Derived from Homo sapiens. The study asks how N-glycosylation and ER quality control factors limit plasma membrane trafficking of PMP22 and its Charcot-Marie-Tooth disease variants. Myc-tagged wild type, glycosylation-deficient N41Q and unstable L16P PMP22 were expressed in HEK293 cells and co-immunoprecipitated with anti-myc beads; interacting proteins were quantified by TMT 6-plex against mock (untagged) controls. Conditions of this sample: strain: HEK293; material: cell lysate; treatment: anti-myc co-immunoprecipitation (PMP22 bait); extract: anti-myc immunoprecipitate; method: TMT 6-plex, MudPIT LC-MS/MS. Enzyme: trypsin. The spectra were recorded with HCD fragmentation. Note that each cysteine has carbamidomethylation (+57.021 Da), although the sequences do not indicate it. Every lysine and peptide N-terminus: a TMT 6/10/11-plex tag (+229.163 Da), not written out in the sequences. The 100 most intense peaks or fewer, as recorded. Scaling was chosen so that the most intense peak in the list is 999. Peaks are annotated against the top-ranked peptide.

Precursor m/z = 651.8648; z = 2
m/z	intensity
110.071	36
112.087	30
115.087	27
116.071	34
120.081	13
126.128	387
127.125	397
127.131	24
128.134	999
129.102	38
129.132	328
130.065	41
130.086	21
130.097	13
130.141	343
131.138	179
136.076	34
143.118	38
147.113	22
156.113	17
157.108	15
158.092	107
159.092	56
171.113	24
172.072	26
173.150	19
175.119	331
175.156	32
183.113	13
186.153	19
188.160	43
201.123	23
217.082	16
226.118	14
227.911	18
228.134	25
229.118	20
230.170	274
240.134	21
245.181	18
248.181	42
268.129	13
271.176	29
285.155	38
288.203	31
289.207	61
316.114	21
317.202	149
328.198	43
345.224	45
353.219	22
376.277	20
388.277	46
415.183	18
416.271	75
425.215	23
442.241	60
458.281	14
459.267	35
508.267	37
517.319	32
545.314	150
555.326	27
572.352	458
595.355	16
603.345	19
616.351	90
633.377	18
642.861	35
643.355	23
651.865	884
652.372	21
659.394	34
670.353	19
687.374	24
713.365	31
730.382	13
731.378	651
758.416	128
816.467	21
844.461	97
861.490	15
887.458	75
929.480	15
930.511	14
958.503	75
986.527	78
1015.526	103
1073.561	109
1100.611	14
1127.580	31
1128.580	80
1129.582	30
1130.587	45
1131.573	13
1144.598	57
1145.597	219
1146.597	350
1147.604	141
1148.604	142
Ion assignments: 112.087 immonium R-NH3 | 126.128 reporter | 127.125 reporter | 127.131 reporter | 128.134 reporter | 129.132 reporter | 130.141 reporter | 131.138 reporter | 143.118 internal-GL-CO | 157.108 y1-H2O | 158.092 y1-NH3 | 171.113 internal-GL | 172.072 internal-NG | 175.119 y1 | 201.123 internal-VE-CO | 228.134 internal-IN | 229.118 internal-VE | 230.170 intact tag | 271.176 y2-NH3 | 285.155 internal-ING | 288.203 y2 | 289.207 a1 | 316.114 internal-EAD | 317.202 b1 | 328.198 y3-NH3 | 345.224 y3 | 388.277 a2 | 415.183 internal-VEAD | 416.271 b2 | 442.241 y4-NH3 | 459.267 y4 | 517.319 a3 | 545.314 b3 | 555.326 y5-NH3 | 572.352 y5 | 616.351 b4 | 642.861 precursor-H2O^2 | 651.865 precursor^2 | 652.372 precursor^2 iso1 | 670.353 y6-NH3 | 687.374 y6 | 713.365 b5-H2O | 731.378 b5 | 758.416 y7 | 816.467 a6 | 844.461 b6 | 887.458 y8 | 930.511 a7 | 958.503 b7 | 986.527 y9 | 1015.526 b8
Best match: SVEADINGLR
Conf.: very high
PTMs: only the fixed ones | Monoisotopic mass: 1301.7142 Da | Mass error: +0.6 ppm | Intensity explained: 77% | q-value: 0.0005 | Residues whose order the peaks leave open: none